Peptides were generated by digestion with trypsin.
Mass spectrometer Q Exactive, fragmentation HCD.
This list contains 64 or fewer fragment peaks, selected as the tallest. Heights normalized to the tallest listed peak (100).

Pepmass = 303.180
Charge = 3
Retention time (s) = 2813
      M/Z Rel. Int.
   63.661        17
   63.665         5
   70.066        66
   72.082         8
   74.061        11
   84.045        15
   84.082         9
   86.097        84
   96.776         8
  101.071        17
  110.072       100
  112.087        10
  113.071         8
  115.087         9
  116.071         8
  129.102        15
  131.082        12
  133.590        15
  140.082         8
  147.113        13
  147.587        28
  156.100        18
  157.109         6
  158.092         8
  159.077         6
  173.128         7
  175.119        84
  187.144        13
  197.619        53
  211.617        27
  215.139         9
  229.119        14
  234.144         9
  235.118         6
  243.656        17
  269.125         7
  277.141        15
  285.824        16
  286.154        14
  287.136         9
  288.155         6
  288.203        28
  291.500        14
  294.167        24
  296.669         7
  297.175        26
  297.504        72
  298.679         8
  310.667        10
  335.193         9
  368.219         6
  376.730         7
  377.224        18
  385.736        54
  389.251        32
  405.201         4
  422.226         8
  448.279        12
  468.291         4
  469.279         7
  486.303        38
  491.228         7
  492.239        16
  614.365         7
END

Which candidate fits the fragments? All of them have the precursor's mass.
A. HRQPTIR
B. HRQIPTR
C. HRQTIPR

A
Per candidate, the matched b and y ions number 12 for A, 9 for B and 9 for C.

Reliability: 0.99
Marked peaks: Imm-P at 70.066; Imm-T at 74.061; Imm-Q-NH3 at 84.045; Imm-L/I at 86.097; Imm-Q at 101.071; Imm-H at 110.072; Imm-R-NH3 at 112.087; b2++ at 147.587; y1-H2O+ at 157.109; y1-NH3+ at 158.092; y1+ at 175.119; int(TI-CO) at 187.144; b3++ at 211.617; int(TI) at 215.139; y4++ at 243.656; b2-NH3+ at 277.141; y2+ at 288.203; b2+ at 294.167; precursor-H2O+++ at 297.175; precursor-NH3+++ at 297.504; y5-H2O++ at 298.679; b5++ at 310.667; y6-H2O++ at 376.730; y6-NH3++ at 377.224; y6++ at 385.736; y3+ at 389.251; b3-NH3+ at 405.201; b3+ at 422.226; y4-H2O+ at 468.291; y4-NH3+ at 469.279; y4+ at 486.303; y5+ at 614.365